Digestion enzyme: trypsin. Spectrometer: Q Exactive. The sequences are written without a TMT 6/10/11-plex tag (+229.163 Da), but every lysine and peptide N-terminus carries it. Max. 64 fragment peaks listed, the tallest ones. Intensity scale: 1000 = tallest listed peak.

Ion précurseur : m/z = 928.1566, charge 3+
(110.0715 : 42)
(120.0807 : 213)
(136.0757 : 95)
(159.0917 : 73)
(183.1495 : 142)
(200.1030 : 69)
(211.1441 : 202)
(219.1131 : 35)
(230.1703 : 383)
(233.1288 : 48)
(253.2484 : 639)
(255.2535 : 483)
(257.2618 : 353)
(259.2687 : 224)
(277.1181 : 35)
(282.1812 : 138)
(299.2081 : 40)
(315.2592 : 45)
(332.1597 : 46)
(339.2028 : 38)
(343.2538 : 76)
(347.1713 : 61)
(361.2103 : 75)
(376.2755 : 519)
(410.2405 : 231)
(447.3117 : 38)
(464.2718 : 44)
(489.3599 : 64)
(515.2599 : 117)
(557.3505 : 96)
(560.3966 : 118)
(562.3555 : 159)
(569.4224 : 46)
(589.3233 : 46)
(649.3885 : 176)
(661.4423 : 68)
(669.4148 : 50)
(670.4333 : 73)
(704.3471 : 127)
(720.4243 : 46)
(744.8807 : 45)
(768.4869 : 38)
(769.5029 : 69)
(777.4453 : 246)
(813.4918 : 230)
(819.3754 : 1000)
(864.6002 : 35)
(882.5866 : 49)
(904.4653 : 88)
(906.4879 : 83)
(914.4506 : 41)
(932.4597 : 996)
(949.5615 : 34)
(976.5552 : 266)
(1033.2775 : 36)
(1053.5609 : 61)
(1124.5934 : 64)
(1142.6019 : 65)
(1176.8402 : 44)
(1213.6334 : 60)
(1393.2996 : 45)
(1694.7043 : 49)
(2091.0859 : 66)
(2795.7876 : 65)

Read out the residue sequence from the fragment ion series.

Precursor at m/z 928.1566 and 3+, hence neutral mass 2781.448 Da.

Start at 19.018 (water plus a proton) and follow the y series from the C-terminus:
y1 376.2755: +357.2577 = K(+229.16)
y2 562.3555: +186.0800 = W
y3 649.3885: +87.0330 = S
y4 720.4243: +71.0358 = A
y5 777.4453: +57.0210 = G
y6 906.4879: +129.0426 = E
y7 1053.5609: +147.0730 = F
y8 1124.5934: +71.0325 = A
The last y ion falls 1657.86 short of MH+, which corresponds to a gap, left open

Reading the b ions from the N-terminus, with a proton (1.007) as the start:
b1 361.2103: +360.2030 = M with the terminal +229.16
b3 589.3233: +228.1130 = possibly D + L/I, or E + V, or M + P (order not shown)
b4 704.3471: +115.0238 = D
b5 819.3754: +115.0283 = D
b6 932.4597: +113.0843 = L/I
b8 1142.6019: +210.1422 = possibly L/I + P (order not shown)
b9 1213.6334: +71.0315 = A

Given the precursor mass, the b ion at 1213.6334 and the y ion at 1124.5934 break bonds that are 445.24 apart: a gap, left open

Partial sequence: M[gap 228.1130]DDL[gap 210.1422]A[gap 445.24]AFEGASWK. Any L could be I.

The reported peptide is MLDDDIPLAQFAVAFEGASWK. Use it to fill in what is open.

LD accounts for the 228.1130 gap (calc. 228.111).
PL accounts for the 210.1422 gap (calc. 210.137).
QFAV accounts for the 445.24 gap (calc. 445.233).
Whole peptide: calculated 2781.445 Da, measured 2781.448.

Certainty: 99%
Assignments:
- 120.0807: immonium F
- 159.0917: immonium W
- 183.1495: int IP-CO
- 200.1030: int AQ
- 211.1441: int IP
- 219.1131: int FA
- 230.1703: intact tag
- 277.1181: int FE
- 282.1812: int PLA
- 347.1713: int AQF
- 361.2103: b1
- 376.2755: y1
- 410.2405: int PLAQ
- 562.3555: y2
- 589.3233: b3
- 649.3885: y3
- 704.3471: b4
- 720.4243: y4
- 777.4453: y5
- 819.3754: b5
- 904.4653: a6
- 906.4879: y6
- 914.4506: b6-H2O
- 932.4597: b6
- 1053.5609: y7
- 1124.5934: y8
- 1142.6019: b8
- 1213.6334: b9
Probably co-isolated: LLIEDYPYAVDGLEIWTAIK (3+, m/z 927.53): y2 489.3599, y3 560.3966, b3 569.4224, y4 661.4423, b5 813.4918, b6 976.5552